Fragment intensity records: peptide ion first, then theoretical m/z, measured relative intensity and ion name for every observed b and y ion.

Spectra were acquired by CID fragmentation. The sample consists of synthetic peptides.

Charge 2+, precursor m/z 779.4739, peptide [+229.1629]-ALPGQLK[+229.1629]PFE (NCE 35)
[295.129,1%] "y2"
[301.207,35%] "b1"
[392.182,6%] "y3"
[414.291,55%] "b2"
[511.344,1%] "b3"
[568.366,4%] "b4"
[572.832,5%] "y8++"
[583.887,85%] "b7++"
[629.374,10%] "y9++"
[632.413,4%] "b8++"
[696.424,11%] "b5"
[705.947,30%] "b9++"
[749.440,19%] "y4"
[809.508,9%] "b6"
[862.524,8%] "y5"
[990.582,3%] "y6"
[1047.604,7%] "y7"
[1144.656,100%] "y8"
[1166.766,9%] "b7"
[1257.740,12%] "y9"

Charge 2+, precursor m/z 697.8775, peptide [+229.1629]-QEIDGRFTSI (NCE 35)
[358.229,8%] "b1"
[464.756,9%] "b6++"
[487.271,15%] "b2"
[538.290,3%] "b7++"
[588.814,7%] "b8++"
[600.355,8%] "b3"
[623.351,5%] "y5"
[632.330,9%] "b9++"
[680.373,100%] "y6"
[715.382,97%] "b4"
[772.404,2%] "b5"
[795.400,5%] "y7"
[908.484,11%] "y8"
[1037.526,8%] "y9"

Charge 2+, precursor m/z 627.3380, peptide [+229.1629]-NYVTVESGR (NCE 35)
[232.140,2%] "y2"
[319.172,64%] "y3"
[344.213,25%] "b1"
[448.215,7%] "y4"
[507.276,32%] "b2"
[547.283,8%] "y5"
[606.345,49%] "b3"
[648.331,28%] "y6"
[707.393,32%] "b4"
[747.400,31%] "y7"
[806.461,33%] "b5"
[910.463,40%] "y8"
[935.504,100%] "b6"
[1022.536,14%] "b7"
[1079.557,13%] "b8"

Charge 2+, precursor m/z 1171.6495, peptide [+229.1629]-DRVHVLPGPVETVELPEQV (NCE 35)
[345.197,4%] "b1"
[472.240,15%] "y4"
[501.298,4%] "b2"
[585.324,6%] "y5"
[600.367,3%] "b3"
[600.856,1%] "b9++"
[650.390,4%] "b10++"
[714.912,10%] "b11++"
[737.426,10%] "b4"
[765.435,10%] "b12++"
[813.435,2%] "y7"
[814.970,20%] "b13++"
[836.494,36%] "b5"
[871.970,3%] "y16++"
[879.491,96%] "b14++"
[914.483,4%] "y8"
[921.504,33%] "y17++"
[936.033,75%] "b15++"
[949.578,100%] "b6"
[984.559,5%] "b16++"
[999.555,3%] "y18++"
[1043.526,2%] "y9"
[1046.631,4%] "b7"
[1049.081,35%] "b17++"
[1103.652,13%] "b8"
[1113.110,40%] "b18++"
[1142.594,3%] "y10"
[1200.705,1%] "b9"
[1296.668,2%] "y12"
[1299.773,7%] "b10"
[1393.721,45%] "y13"
[1428.816,13%] "b11"
[1506.805,9%] "y14"
[1529.864,2%] "b12"
[1605.873,2%] "y15"
[1628.932,8%] "b13"
[1742.932,4%] "y16"
[1757.975,17%] "b14"
[1842.001,1%] "y17"
[1871.059,30%] "b15"
[1998.102,5%] "y18"

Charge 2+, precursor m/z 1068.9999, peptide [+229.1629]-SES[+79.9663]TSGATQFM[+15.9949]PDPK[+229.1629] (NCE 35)
[376.276,7%] "y1"
[446.245,2%] "b2"
[473.328,100%] "y2"
[588.355,3%] "y3"
[640.331,2%] "y9++"
[685.408,12%] "y4"
[712.358,1%] "y11++"
[762.882,1%] "y12++"
[801.323,2%] "b5"
[832.444,5%] "y5"
[846.381,1%] "y13++"
[858.344,2%] "b6"
[910.902,2%] "y14++"
[929.381,6%] "b7"
[979.512,14%] "y6"
[1030.429,9%] "b8"
[1107.571,3%] "y7"
[1158.488,2%] "b9"
[1208.618,5%] "y8"
[1279.655,2%] "y9"
[1305.556,5%] "b10"
[1336.677,4%] "y10"
[1423.709,2%] "y11"
[1452.592,6%] "b11"
[1524.757,3%] "y12"
[1549.644,4%] "b12"
[1664.671,25%] "b13"
[1761.724,1%] "b14"

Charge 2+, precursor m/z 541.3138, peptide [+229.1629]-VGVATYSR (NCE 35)
[175.119,15%] "y1"
[262.151,3%] "y2"
[263.635,2%] "y4++"
[329.239,35%] "b1"
[386.260,14%] "b2"
[425.214,5%] "y3"
[485.328,31%] "b3"
[526.262,17%] "y4"
[556.366,25%] "b4"
[597.299,26%] "y5"
[657.413,45%] "b5"
[696.367,11%] "y6"
[753.389,100%] "y7"
[820.477,28%] "b6"
[907.509,35%] "b7"

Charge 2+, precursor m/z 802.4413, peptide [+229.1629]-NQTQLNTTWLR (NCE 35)
[288.203,9%] "y2"
[344.213,69%] "b1"
[472.272,69%] "b2"
[474.282,28%] "y3"
[573.319,38%] "b3"
[575.330,28%] "y4"
[676.378,28%] "y5"
[701.378,100%] "b4"
[790.421,47%] "y6"
[814.462,44%] "b5"
[903.505,47%] "y7"
[928.505,53%] "b6"
[1029.553,34%] "b7"
[1031.563,53%] "y8"
[1130.600,62%] "b8"
[1132.611,94%] "y9"
[1260.670,50%] "y10"
[1316.680,22%] "b9"
[1429.764,44%] "b10"

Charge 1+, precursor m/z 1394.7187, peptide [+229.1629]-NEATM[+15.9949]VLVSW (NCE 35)
[473.256,5%] "b2"
[544.293,5%] "b3"
[645.341,7%] "b4"
[792.376,12%] "b5"
[891.444,30%] "b6"
[1004.528,55%] "b7"
[1103.597,100%] "b8"
[1190.629,38%] "b9"

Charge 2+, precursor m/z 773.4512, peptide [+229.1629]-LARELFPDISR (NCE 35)
[262.151,1%] "y2"
[343.254,3%] "b1"
[375.235,62%] "y3"
[414.291,2%] "b2"
[480.297,2%] "b6++"
[490.262,1%] "y4"
[528.824,6%] "b7++"
[566.809,1%] "y9++"
[570.393,6%] "b3"
[586.337,23%] "b8++"
[587.315,5%] "y5"
[602.328,3%] "y10++"
[642.879,4%] "b9++"
[686.395,8%] "b10++"
[699.435,6%] "b4"
[734.383,9%] "y6"
[812.519,4%] "b5"
[847.467,7%] "y7"
[959.588,10%] "b6"
[976.510,6%] "y8"
[1171.667,100%] "b8"
[1284.751,3%] "b9"
[1371.783,9%] "b10"

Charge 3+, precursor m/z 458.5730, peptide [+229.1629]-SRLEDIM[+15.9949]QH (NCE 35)
[156.077,16%] "y1"
[358.219,6%] "b4++"
[394.666,23%] "y6++"
[415.732,35%] "b5++"
[431.171,26%] "y3"
[472.274,6%] "b6++"
[544.255,10%] "y4"
[545.792,26%] "b7++"
[586.387,3%] "b3"
[609.821,100%] "b8++"
[788.324,10%] "y6"

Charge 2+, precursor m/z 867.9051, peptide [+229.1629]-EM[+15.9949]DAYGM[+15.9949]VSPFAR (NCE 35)
[359.213,10%] "b1"
[490.277,20%] "y4"
[557.771,80%] "y10++"
[577.309,10%] "y5"
[621.275,80%] "b3"
[1043.498,10%] "y9"
[1114.535,100%] "y10"
[1158.501,10%] "b8"
[1245.533,10%] "b9"

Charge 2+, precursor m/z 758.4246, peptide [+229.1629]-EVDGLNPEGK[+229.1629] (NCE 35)
[376.276,48%] "y1"
[433.297,4%] "y2"
[458.281,100%] "b2"
[743.414,60%] "b5"
[773.435,48%] "y5"
[954.509,12%] "b7"
[1058.568,8%] "y8"
[1140.573,16%] "b9"
[1157.636,8%] "y9"

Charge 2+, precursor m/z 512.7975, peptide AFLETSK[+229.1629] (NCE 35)
[219.113,19%] "b2"
[332.197,28%] "b3"
[347.203,2%] "y4++"
[376.276,69%] "y1"
[403.745,41%] "y5++"
[461.239,49%] "b4"
[463.308,82%] "y2"
[477.279,7%] "y6++"
[562.287,37%] "b5"
[564.355,100%] "y3"
[649.319,31%] "b6"
[693.398,52%] "y4"
[806.482,16%] "y5"